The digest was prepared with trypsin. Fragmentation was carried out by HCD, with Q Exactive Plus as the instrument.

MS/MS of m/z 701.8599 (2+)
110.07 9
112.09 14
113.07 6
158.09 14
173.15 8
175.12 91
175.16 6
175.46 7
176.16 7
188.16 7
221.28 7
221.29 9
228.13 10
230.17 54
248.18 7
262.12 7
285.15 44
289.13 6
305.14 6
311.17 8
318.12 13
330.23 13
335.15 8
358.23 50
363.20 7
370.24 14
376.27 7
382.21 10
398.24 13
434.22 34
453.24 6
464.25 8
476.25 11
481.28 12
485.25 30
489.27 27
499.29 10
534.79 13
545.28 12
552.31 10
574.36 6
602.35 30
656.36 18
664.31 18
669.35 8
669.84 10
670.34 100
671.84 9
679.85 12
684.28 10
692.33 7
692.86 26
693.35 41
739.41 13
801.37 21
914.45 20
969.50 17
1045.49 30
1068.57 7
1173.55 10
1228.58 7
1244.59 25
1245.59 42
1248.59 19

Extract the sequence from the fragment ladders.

Precursor m/z = 701.8599, charge = 2+, neutral mass = 1401.705 Da.

Beginning at water plus a proton (19.018), read the y ions from the C-terminus:
y1 175.12: +156.10 = R
y2 335.15: +160.03 = C(+57.02)
y3 434.22: +99.07 = V
y5 664.31: +230.09 = possibly E + T, or M + V (order not shown)
y6 801.37: +137.06 = H
y7 914.45: +113.08 = L/I
y8 1045.49: +131.04 = M
MH+ exceeds the last y ion by 357.22, corresponding to Q with the terminal +229.16

b fragments, read from the N-terminus, starting with one proton (1.007):
b1 358.23: +357.22 = Q with the terminal +229.16
b2 489.27: +131.04 = M
b3 602.35: +113.08 = L/I
b4 739.41: +137.06 = H
b6 969.50: +230.09 = possibly E + T, or M + V (order not shown)
b7 1068.57: +99.07 = V
Gap from the last b ion to MH+ - H2O: 316.13 = possibly C(+57.02) + R (order not shown)

So far the sequence reads [TMT6plex]-QMLH[gap 230.09]VC[Carbamidomethyl]R, with masses in place of the unread parts. L = Leu or Ile.

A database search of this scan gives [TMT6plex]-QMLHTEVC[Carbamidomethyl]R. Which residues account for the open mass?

Gap 230.09 -> TE (230.090)
Total: 1401.706 Da calculated, 1401.705 Da from the precursor.

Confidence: very high
Assignments:
* 175.12 = y1+
* 335.15 = y2+
* 434.22 = y3+
* 664.31 = y5+
* 801.37 = y6+
* 914.45 = y7+
* 1045.49 = y8+
* 358.23 = b1+
* 489.27 = b2+
* 602.35 = b3+
* 739.41 = b4+
* 969.50 = b6+
* 485.25 = b6++
* 1068.57 = b7+
* 534.79 = b7++
* 158.09 = y1-NH3+
* 318.12 = y2-NH3+
* 476.25 = b6-H2O++
* 330.23 = a1+
* 574.36 = a3+
* 692.86 = p-H2O++
* 693.35 = p-NH3++
* 110.07 = imm. H
* 112.09 = imm. R-NH3
* 230.17 = intact tag